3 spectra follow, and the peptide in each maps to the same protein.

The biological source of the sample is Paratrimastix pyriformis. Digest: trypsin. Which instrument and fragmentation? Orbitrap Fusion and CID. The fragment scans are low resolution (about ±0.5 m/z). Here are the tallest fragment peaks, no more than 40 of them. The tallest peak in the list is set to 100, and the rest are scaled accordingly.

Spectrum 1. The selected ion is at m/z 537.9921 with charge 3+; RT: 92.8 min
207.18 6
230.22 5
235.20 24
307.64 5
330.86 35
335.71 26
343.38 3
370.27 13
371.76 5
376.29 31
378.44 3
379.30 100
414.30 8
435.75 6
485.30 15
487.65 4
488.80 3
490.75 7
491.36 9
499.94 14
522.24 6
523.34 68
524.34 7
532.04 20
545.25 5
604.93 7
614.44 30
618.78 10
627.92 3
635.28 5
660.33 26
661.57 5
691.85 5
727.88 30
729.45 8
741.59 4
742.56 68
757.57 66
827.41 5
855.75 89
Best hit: (tmt)-LAAEQLPHFK(tmt) [0.99]
Marked peaks: y3++ at 330.86, b1 at 343.38, b5++ at 371.76, y1 at 376.29, y4++ at 379.30, b2 at 414.30, y5++ at 435.75, b3 at 485.30, y6++ at 499.94, y2 at 523.34, y2 iso1 at 524.34, parent-H2O+++ at 532.04, b8++ at 545.25, b4 at 614.44, b9++ at 618.78, y9++ at 635.28, y3 at 660.33, b5 at 742.56, y4 at 757.57, b6 at 855.75

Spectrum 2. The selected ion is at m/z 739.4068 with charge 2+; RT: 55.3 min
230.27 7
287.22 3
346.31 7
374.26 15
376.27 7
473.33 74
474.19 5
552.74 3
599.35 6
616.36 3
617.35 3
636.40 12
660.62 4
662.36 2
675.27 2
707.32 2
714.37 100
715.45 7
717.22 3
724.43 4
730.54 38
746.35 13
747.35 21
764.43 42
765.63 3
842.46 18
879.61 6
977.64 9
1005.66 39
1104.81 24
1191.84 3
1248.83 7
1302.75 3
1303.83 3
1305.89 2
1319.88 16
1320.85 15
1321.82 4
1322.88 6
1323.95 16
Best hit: (tmt)-GSPQDQYPK(tmt) [0.99]
Marked peaks: b1 at 287.22, a2 at 346.31, b2 at 374.26, y1 at 376.27, y2 at 473.33, y2 iso1 at 474.19, y7++ at 552.74, b4 at 599.35, y3 at 636.40, b5 at 714.37, b5 iso1 at 715.45, parent-H2O++ at 730.54, y4-NH3 at 747.35, y4 at 764.43, y4 iso1 at 765.63, b6 at 842.46, y5 at 879.61, b7 at 1005.66

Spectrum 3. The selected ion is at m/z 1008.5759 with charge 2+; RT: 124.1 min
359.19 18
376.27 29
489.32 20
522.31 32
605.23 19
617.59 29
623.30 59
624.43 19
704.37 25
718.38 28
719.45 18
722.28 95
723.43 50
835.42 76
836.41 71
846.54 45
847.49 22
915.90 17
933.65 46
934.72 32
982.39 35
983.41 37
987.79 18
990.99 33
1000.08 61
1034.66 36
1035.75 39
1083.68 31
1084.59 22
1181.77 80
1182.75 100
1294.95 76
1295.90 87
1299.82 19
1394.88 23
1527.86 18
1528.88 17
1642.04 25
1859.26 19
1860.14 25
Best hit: (tmt)-EYTVIFTSGATGALK(tmt) [0.99]
Marked peaks: b1 at 359.19, y1 at 376.27, y2 at 489.32, b2 at 522.31, b3-H2O at 605.23, y4 at 617.59, b3 at 623.30, b3 iso1 at 624.43, b4-H2O at 704.37, y5 at 718.38, b4 at 722.28, b4 iso1 at 723.43, b5 at 835.42, y7 at 846.54, y7 iso1 at 847.49, y8 at 933.65, y8 iso1 at 934.72, b6 at 982.39, y9 at 1034.66, b7 at 1083.68, b7 iso1 at 1084.59, y10 at 1181.77, y11 at 1294.95, b13 at 1527.86, b13 iso1 at 1528.88

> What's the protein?
Molybdenum cofactor sulfurase (PAPYR_3385, A0ABQ8US68).

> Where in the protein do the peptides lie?
GSPQDQYPK (10-18), LAAEQLPHFK (94-103), EYTVIFTSGATGALK (167-181).

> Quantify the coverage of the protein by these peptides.
Sequence coverage is 6% (34 of 614 residues).